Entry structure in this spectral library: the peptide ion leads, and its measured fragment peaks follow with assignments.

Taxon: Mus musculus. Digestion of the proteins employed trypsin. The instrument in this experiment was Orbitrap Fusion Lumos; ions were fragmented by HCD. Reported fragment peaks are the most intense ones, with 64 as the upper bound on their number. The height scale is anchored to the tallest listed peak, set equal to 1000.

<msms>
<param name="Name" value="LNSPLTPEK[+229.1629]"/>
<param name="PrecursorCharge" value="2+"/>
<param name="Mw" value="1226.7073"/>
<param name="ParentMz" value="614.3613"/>
<mz_values>157.097 178.201 183.113 183.149 185.092 200.139 202.082 211.108 211.144 215.139 228.134 230.170 254.114 268.166 270.145 280.129 280.166 282.109 294.181 297.156 298.140 298.176 301.689 309.119 312.192 315.167 327.130 343.208 352.213 363.203 367.198 376.276 381.213 395.193 399.224 399.750 448.277 478.230 482.787 487.309 505.319 515.303 570.352 582.317 584.361 602.371 659.393 685.409 703.419 798.492 816.503 895.545 913.555 1000.587</mz_values>
<intensity_values>30 31 28 110 33 11 17 28 113 31 90 85 10 13 11 10 83 12 52 12 18 37 92 11 80 36 12 16 32 11 40 213 38 18 21 13 20 13 16 15 96 12 12 30 19 1000 49 17 294 14 73 12 102 24</intensity_values>
<ion>"int. SP-CO" "" "" "int. PL-CO" "int. SP" "a2" "int. NS" "b2-NH3" "int. PL" "int. LT" "b2" "whole tag" "" "" "" "" "int. SPL-H2O" "" "int. PLT-H2O" "b3-H2O" "b3-NH3" "int. SPL" "" "" "int. PLT" "b3" "" "y4-H2O++" "y4++" "" "" "y1" "" "b4-NH3" "int. SPLT" "y5-H2O++" "y6-H2O++" "" "" "y2-H2O" "y2" "" "" "" "y3-H2O" "y3" "" "y4-H2O" "y4" "y5-H2O" "y5" "y6-H2O" "y6" "y7"</ion>
</msms>
Conf.: 0.99

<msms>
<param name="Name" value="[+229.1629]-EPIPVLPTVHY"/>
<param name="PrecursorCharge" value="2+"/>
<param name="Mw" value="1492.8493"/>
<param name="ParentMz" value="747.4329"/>
<mz_values>138.066 156.077 166.061 169.134 171.113 178.203 181.097 183.149 197.129 199.108 209.140 211.144 220.108 230.170 237.135 270.181 273.135 280.166 294.182 298.176 301.130 308.197 310.213 319.140 331.218 333.705 359.213 366.177 376.276 407.241 407.266 418.209 419.247 435.235 453.246 456.266 490.303 503.267 508.313 520.350 541.356 569.350 589.371 598.299 609.356 616.309 616.350 622.413 660.375 666.403 729.394 737.477 764.483 765.471 850.561 878.555 925.515 1032.631 1048.661 1058.646 1076.656 1147.728 1157.714 1175.724</mz_values>
<intensity_values>23 57 24 45 43 49 115 35 72 55 29 36 24 177 82 25 76 51 39 25 151 22 107 562 142 117 403 28 25 36 68 45 32 49 25 187 31 88 27 50 265 870 20 20 23 152 39 32 25 86 34 273 24 1000 138 952 45 39 40 96 163 51 39 79</intensity_values>
<ion>"" "" "" "int. PV-CO" "int. PT-CO" "" "int. PT-H2O" "int. PI-CO" "int. PV" "int. PT" "int. VH-CO" "int. PI" "" "whole tag" "int. VH" "" "" "int. PTV-H2O" "" "int. PTV" "y2-H2O" "int. PIP" "int. IPV" "y2" "a1" "" "b1" "" "" "" "int. PIPV" "y3" "" "int. PTVH" "" "b2" "" "" "int. PVLPT" "int. PIPVL" "a3" "b3" "" "y5-H2O" "" "y5" "" "" "" "b4" "y6" "a5" "" "b5" "a6" "b6" "y8" "" "a8" "b8-H2O" "b8" "a9" "b9-H2O" "b9"</ion>
</msms>
Conf.: 0.99

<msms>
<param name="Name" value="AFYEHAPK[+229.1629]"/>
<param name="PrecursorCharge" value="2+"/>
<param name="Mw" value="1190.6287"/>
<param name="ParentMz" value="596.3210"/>
<mz_values>120.081 136.076 136.087 138.055 152.057 156.077 166.061 175.119 178.199 178.206 181.108 191.118 194.056 209.103 219.113 221.103 230.170 249.098 265.118 267.109 283.144 283.156 293.113 311.138 311.150 316.199 319.209 320.135 337.155 338.146 341.216 366.141 376.276 382.176 386.259 402.178 412.162 430.172 440.182 455.319 472.326 473.328 474.214 483.201 489.360 501.209 526.355 544.333 544.365 549.246 603.255 604.387 617.418 620.282 648.276 661.444 674.292 681.424 691.318 719.314 792.457 810.466 973.524 1034.571</mz_values>
<intensity_values>64 203 23 14 86 13 14 24 46 43 52 133 16 117 91 31 140 44 18 70 22 21 44 15 25 15 13 19 17 39 50 30 301 35 12 15 20 69 12 17 17 1000 14 13 18 22 29 12 325 12 23 17 12 88 70 12 12 81 29 45 12 32 11 14</intensity_values>
<ion>"imm. F" "imm. Y" "" "" "" "" "" "" "" "" "int. HA-CO" "a2" "" "int. HA" "b2" "" "whole tag" "int. EH-H2O" "int. YE-CO" "int. EH" "int. FY-CO" "" "int. YE" "int. FY" "" "" "" "int. EHA-H2O" "" "int. EHA" "y4++" "" "y1" "b3" "" "" "int. YEH-H2O" "int. YEH" "int. FYE" "y2-H2O" "" "y2" "" "" "" "int. YEHA" "y3-H2O" "" "y3" "" "" "" "" "a5" "b5" "" "" "y4" "a6" "b6" "y5-H2O" "y5" "y6" ""</ion>
</msms>
Conf.: 0.99

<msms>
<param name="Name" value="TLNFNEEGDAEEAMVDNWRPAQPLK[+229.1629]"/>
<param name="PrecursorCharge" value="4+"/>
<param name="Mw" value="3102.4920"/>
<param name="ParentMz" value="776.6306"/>
<mz_values>120.081 136.076 159.092 178.197 178.204 187.144 201.087 203.121 212.103 215.139 230.170 234.124 241.082 244.092 259.092 262.119 262.151 284.088 297.156 329.182 330.130 376.276 462.232 476.250 489.360 519.835 528.245 586.413 612.876 645.341 661.383 662.346 669.896 670.398 702.308 718.897 719.337 727.410 727.911 773.381 791.390 842.464 842.965 868.408 877.982 878.485 882.561 933.994 938.458 942.504 943.004 1020.425 1052.501 1074.445 1091.464 1149.553 1186.479 1206.576 1221.508 1277.611 1296.687 1297.686 1390.700 1396.758</mz_values>
<intensity_values>189 111 155 128 1000 369 199 72 125 139 291 100 126 101 135 131 134 69 75 116 115 604 118 82 166 80 76 744 153 70 70 299 446 615 90 82 72 558 821 102 365 277 524 85 211 382 489 82 232 82 153 141 134 71 75 245 82 457 92 277 84 117 113 82</intensity_values>
<ion>"imm. F" "" "imm. W" "" "" "a2" "" "" "" "b2" "whole tag" "" "" "int. GDA" "" "" "" "" "int. PAQ" "b3" "int. AEE" "y1" "" "b4" "y2" "y7++" "" "y3" "y8++" "" "y9-NH3++" "" "y9++" "y9++ isotope" "b6-NH3" "y10-NH3++" "b6" "y10++" "y10++ isotope" "" "" "y12++" "y12++ isotope" "" "y13++" "y13++ isotope" "y6" "y14-NH3++" "" "y14++" "y14++ isotope" "b9" "" "b10-NH3" "b10" "" "" "" "" "" "" "" "" ""</ion>
</msms>
Conf.: 0.99